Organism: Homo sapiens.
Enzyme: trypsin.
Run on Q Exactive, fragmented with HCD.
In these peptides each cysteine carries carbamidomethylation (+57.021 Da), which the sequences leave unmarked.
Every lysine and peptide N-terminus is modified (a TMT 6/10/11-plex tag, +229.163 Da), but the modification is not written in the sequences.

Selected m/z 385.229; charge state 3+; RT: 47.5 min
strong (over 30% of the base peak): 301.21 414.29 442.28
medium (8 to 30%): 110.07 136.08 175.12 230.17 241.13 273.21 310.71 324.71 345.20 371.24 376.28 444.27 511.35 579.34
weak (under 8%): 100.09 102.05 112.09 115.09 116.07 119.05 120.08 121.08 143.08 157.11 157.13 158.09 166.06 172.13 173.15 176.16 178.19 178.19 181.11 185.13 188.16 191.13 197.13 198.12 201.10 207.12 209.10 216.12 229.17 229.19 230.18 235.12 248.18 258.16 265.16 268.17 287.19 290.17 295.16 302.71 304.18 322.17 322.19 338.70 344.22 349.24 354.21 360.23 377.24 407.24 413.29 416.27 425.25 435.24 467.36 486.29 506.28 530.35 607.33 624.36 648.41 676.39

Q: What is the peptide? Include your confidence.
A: ALPHAIM[Oxidation]R (confidence 0.98)

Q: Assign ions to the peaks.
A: 110.07 is imm H, 112.09 is imm R-NH3, 157.11 is y(1)-H2O+, 157.13 is int(AI-CO), 158.09 is y(1)-NH3+, 175.12 is y(1)+, 181.11 is int(HA-CO), 185.13 is int(AI), 207.12 is int(PH-CO), 209.10 is int(HA), 230.17 is whole tag, 235.12 is int(PH), 258.16 is y(2)-CH4SO+, 273.21 is a(1)+, 290.17 is y(5)-CH4SO++, 301.21 is b(1)+, 322.17 is y(5)++, 322.19 is int(HAI), 324.71 is b(4)++, 360.23 is b(5)++, 371.24 is y(3)-CH4SO+, 414.29 is b(2)+, 435.24 is y(3)+, 442.28 is y(4)-CH4SO+, 506.28 is y(4)+, 511.35 is b(3)+, 579.34 is y(5)-CH4SO+, 648.41 is b(4)+, 676.39 is y(6)-CH4SO+

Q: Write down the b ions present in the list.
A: b1, b2, b3, b4 and b5.